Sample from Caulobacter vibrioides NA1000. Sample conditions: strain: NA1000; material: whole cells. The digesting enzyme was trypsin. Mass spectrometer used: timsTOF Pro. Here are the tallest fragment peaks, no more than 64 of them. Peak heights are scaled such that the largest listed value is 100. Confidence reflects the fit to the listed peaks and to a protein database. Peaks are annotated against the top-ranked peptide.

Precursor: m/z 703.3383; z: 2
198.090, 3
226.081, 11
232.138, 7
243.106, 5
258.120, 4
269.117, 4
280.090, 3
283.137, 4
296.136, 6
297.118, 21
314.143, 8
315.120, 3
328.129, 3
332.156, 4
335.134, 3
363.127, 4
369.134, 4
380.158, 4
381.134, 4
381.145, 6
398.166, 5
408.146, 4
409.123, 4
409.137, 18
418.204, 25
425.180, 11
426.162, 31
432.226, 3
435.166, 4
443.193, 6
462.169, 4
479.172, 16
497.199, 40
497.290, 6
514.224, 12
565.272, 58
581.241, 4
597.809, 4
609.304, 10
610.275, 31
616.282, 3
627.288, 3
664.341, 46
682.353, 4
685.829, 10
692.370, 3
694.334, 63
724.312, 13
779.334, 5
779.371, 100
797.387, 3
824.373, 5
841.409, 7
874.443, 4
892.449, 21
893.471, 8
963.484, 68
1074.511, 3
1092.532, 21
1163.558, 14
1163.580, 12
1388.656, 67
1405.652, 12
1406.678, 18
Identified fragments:
y2 +GR: 232.138
y4 +GE: 418.204
y5 +F: 565.272
y6 +V: 664.341
y7 +D: 779.371
y8 +I: 892.449
y9 +A: 963.484
y10 +E: 1092.532
y11 +A: 1163.580
b2 +QN: 243.106
b3 +A: 314.143
b4 +E: 443.193
b5 +A: 514.224
b8 +IDV: 841.409
y8-H2O: 874.443
y10-H2O: 1074.511
b2-NH3: 226.081
b3-H2O: 296.136
b3-NH3: 297.118
b4-H2O: 425.180
b4-NH3: 426.162
b5-NH3: 497.199
b6-H2O: 609.304
b6-NH3: 610.275
b7-H2O: 724.312
b8-NH3: 824.373
prec-H2O^2+: 694.334
Ranked matches:
#1 QNAEAIDVFGEGR (confidence 99%)
Formula: C59H92N18O22 | Precursor mass error: -0.9 ppm | Share of listed intensity explained: 70% | Bonds covered: 9 of 12 | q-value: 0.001 | Protein: TonB dependent receptor (CCNA_03615, A0A0H3CDK2) | Organism: Caulobacter vibrioides | Observed mass: 1404.662 Da | Peptide ends: one end was not made by the enzyme